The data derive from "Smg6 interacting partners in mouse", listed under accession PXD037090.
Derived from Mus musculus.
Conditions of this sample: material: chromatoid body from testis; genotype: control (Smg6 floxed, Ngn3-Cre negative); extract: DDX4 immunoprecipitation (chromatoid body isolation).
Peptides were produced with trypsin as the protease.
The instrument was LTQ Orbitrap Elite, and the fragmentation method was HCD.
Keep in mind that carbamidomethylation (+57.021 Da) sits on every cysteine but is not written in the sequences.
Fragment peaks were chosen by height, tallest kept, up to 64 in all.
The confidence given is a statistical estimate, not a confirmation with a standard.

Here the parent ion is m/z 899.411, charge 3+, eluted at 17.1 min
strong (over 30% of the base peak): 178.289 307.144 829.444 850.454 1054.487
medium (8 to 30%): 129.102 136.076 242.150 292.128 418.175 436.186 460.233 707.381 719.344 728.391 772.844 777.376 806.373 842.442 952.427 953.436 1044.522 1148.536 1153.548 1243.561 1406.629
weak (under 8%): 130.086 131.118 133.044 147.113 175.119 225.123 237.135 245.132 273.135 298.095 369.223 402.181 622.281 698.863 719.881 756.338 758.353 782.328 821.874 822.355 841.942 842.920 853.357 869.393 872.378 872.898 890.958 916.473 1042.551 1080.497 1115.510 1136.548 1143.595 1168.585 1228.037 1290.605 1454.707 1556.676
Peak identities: 1054.49 (y9) | 307.14 (y2) | 136.08 (immonium Y) | 129.10 (y1-H2O) | 719.34 (y6) | 953.44 (y8) | 952.43 (b8) | 806.37 (y7) | 436.19 (y3) | 242.15 (b2) | 418.18 (y3-H2O) | 1243.56 (b10) | 1153.55 (y10) | 1406.63 (b11) | 821.87 (b13++) | 1290.61 (y11) | 853.36 (b7) | 872.90 (y14++) | 1115.51 (b9) | 1228.04 (y20++) | 622.28 (y5) | 402.18 (b3) | 133.04 (immonium C(cam)) | 225.12 (b2-NH3) | 782.33 (b6) | 1136.55 (y10-NH3) | 147.11 (y1) | 130.09 (y1-NH3)
Peptide matches:
1) IQCHNEAVYQYHVTFSPSVECK	confident, 99%
PTMs: only the fixed ones
Calculated monoisotopic mass: 2695.2159 Da
Share of listed intensity explained: 42%
Bonds covered: 17 of 21
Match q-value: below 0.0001
Precursor neutral mass: 2695.211 Da
Order not fixed by the main ion series: I1-Q2, H4-E6, S18-V19